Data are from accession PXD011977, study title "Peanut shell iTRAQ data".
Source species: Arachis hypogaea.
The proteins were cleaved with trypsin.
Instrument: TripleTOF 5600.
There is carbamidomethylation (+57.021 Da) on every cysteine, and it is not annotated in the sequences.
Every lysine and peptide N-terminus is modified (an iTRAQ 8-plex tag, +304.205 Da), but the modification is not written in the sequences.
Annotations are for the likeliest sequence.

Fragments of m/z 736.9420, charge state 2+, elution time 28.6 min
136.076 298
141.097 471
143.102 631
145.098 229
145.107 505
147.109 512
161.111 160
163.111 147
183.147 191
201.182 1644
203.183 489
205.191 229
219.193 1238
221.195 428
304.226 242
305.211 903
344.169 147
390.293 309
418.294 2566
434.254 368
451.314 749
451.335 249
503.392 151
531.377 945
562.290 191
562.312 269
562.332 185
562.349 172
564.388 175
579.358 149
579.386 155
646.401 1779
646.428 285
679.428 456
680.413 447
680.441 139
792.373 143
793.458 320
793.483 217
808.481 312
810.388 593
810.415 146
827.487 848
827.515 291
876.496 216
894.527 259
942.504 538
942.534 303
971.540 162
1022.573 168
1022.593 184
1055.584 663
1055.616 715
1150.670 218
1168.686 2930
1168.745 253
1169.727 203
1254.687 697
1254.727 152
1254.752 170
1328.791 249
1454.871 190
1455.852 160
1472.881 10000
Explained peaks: 451.314 y1, 579.386 y2, 680.413 y3, 827.487 y4, 942.534 y5, 1055.616 y6, 418.294 b1, 531.377 b2, 646.401 b3, 793.483 b4, 894.527 b5, 1022.573 b6, 562.349 y2-NH3, 876.496 b5-H2O, 390.293 a1, 503.392 a2, 1472.881 prec, 305.211 tag ion
Best hit: LLDFTQK
Estimated confidence: 0.99
Modifications: only the fixed ones | Elemental formula: C54[13C]14H113N15[15N]2O18 | Mass error: -11.2 ppm | Share of listed intensity explained: 53% | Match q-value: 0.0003 | Taxon: Arachis hypogaea | Order taken from the database: none